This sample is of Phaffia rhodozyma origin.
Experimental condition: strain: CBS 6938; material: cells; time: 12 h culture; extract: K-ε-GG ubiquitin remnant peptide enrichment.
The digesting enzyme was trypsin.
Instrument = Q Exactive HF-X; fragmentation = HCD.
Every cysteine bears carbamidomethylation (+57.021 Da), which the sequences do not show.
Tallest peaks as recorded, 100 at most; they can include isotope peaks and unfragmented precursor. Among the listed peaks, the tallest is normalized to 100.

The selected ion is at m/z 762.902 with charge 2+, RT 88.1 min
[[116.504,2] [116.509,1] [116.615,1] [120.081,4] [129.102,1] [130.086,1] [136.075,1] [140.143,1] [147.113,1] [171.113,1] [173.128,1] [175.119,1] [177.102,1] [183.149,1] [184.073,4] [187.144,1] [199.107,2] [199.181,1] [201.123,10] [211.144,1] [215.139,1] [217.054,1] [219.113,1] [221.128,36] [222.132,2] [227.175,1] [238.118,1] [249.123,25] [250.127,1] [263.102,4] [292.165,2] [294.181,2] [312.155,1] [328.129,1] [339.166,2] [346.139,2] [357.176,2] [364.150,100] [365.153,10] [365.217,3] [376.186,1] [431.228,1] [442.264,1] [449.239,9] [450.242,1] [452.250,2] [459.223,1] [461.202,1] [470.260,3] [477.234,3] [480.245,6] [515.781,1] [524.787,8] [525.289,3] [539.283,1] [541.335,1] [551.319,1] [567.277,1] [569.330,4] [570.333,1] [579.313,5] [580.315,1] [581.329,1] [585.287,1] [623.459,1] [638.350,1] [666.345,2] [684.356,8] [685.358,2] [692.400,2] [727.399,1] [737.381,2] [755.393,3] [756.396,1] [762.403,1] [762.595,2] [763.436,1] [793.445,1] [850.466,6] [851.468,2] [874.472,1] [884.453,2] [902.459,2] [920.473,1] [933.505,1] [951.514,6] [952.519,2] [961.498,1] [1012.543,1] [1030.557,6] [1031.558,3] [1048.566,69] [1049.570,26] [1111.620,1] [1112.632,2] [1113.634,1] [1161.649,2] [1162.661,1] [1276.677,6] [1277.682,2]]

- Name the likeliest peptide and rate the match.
    TFDIPTGTLVDAFK	firm, 99%

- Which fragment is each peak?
  120.081  F immonium
129.102  y1-H2O
130.086  y1-NH3
147.113  y1
171.113  PT-CO internal
183.149  IP-CO internal
187.144  TL-CO internal
199.107  PT internal
211.144  IP internal
215.139  TL internal
219.113  AF internal
221.128  a2
222.132  a2 M+1
249.123  b2
250.127  b2 M+1
263.102  FD internal
294.181  y2
346.139  b3-H2O
357.176  PTGT internal
364.150  b3
365.153  b3 M+1
365.217  y3
376.186  FDI internal
449.239  a4
450.242  a4 M+1
459.223  b4-H2O
470.260  PTGTL internal
477.234  b4
480.245  y4
515.781  y10-H2O 2+
524.787  y10 2+
525.289  y10 2+ M+1
569.330  PTGTLV internal
570.333  PTGTLV internal M+1
579.313  y5
580.315  y5 M+1
581.329  y11 2+
692.400  y6
793.445  y7
850.466  y8
851.468  y8 M+1
933.505  y9-H2O
951.514  y9
952.519  y9 M+1
1030.557  y10-H2O
1031.558  y10-H2O M+1
1048.566  y10
1049.570  y10 M+1
1161.649  y11
1162.661  y11 M+1
1276.677  y12
1277.682  y12 M+1

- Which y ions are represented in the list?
  y1, y2, y3, y4, y5, y6, y7, y8, y9, y10, y11 and y12.